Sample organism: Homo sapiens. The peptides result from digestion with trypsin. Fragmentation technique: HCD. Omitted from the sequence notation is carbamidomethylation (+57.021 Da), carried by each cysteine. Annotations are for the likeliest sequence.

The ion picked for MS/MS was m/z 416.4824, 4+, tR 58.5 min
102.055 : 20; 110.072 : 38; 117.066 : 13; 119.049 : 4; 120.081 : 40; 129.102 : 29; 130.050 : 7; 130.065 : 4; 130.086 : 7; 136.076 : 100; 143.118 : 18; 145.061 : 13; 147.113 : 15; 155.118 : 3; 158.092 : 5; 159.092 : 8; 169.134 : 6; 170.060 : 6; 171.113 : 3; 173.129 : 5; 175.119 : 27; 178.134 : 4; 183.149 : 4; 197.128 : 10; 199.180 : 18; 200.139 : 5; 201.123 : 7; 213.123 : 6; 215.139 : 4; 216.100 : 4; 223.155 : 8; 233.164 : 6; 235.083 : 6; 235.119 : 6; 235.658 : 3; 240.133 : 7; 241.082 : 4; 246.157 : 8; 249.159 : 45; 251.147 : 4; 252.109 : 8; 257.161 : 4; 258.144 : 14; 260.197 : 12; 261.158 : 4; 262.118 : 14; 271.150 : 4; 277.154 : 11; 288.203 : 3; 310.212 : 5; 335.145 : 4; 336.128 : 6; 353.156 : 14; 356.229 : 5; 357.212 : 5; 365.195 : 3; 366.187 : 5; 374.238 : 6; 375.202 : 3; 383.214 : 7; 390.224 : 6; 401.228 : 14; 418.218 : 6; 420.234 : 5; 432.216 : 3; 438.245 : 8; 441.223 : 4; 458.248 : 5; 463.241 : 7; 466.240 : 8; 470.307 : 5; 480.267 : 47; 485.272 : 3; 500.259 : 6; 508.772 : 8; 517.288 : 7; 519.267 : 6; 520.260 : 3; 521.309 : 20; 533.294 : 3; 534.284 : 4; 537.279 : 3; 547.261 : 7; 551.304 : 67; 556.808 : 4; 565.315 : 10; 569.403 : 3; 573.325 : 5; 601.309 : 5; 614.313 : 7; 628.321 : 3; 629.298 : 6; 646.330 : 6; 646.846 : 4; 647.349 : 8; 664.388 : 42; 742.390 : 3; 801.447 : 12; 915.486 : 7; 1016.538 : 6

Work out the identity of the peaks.
175.119 → y1 +R
246.157 → y2 +A
383.214 → y3 +H
480.267 → y4 +P
551.304 → y5 +A
664.388 → y6 +I
801.447 → y7 +H
401.228 → y7^2+
915.486 → y8 +N
458.248 → y8^2+
1016.538 → y9 +T
508.772 → y9^2+
565.315 → y10^2+ +L
646.846 → y11^2+ +Y
145.061 → b2 +SG
258.144 → b3 +L
556.808 → b10^2+
158.092 → y1-17
366.187 → y3-17
463.241 → y4-17
240.133 → b3-18
117.066 → a2
143.118 → int GL-28
171.113 → int GL
197.128 → int LT-18
215.139 → int LT
235.119 → int PH
249.159 → int IY-28
252.109 → int NH
277.154 → int IY
335.145 → int TNH-18
353.156 → int TNH
365.195 → int NHI
466.240 → int LTNH
110.072 → imm. H
136.076 → imm. Y

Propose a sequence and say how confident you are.
SGLIYLTNHIAPHAR (99%)